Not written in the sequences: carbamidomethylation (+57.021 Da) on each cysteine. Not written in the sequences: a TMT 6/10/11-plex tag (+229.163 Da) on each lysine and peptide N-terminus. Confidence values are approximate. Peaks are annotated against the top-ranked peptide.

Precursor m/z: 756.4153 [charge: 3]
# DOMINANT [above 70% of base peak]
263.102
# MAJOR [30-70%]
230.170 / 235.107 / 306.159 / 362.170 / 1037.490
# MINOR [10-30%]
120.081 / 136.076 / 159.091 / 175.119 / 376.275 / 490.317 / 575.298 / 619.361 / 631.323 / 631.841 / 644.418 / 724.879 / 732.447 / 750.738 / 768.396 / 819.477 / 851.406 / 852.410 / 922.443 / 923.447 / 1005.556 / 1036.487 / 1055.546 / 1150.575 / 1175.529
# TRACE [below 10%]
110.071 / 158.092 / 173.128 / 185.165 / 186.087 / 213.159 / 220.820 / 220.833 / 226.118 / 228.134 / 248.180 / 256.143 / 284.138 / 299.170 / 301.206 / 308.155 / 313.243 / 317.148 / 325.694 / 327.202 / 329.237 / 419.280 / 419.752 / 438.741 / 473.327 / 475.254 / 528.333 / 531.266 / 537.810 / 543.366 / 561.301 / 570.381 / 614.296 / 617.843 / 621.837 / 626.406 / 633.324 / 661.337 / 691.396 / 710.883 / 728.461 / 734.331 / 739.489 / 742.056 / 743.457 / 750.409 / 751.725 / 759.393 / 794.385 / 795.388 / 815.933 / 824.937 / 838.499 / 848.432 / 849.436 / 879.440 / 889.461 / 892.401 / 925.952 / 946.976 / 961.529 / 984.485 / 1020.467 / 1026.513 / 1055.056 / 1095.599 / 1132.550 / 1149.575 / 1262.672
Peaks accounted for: 230.17 [tag ion], 490.32 [y2], 619.36 [y3], 159.09 [imm. W], 631.84 [b9 2+], 376.28 [y1], 819.48 [y5], 750.74 [p-NH3 3+], 768.40 [b11 2+], 575.30 [b8 2+], 724.88 [b10 2+], 732.45 [y4], 136.08 [imm. Y], 1005.56 [y6], 750.41 [p-H2O 3+], 889.46 [b13 2+], 1262.67 [b9], 815.93 [b12-H2O 2+], 759.39 [b11-H2O 2+], 438.74 [b5 2+], 824.94 [b12 2+], 531.27 [b7-NH3 2+], 325.69 [b3 2+]
Proposed peptides:
  YTRPEMAALWSLENK | secure, 99%
PTMs: only the fixed ones; Theoretical neutral mass: 2266.2186 Da; Precursor error: +2.4 ppm; Matched intensity: 29%; Cleavages seen: 9 of 14; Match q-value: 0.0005; Protein match: Adenylosuccinate lyase (DQK91_03255, A0A6P1ZMV8); Location: 5-19; Order taken from the database: Y1-R3, P4-E5, M6-A8

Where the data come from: In terms of species, the sample is from Oceanidesulfovibrio marinus. Recorded for this sample: run type: fraction series; strain: CS1; material: cells. Proteolysis was carried out with trypsin. Fragment spectra were generated by HCD and measured on Q Exactive Plus.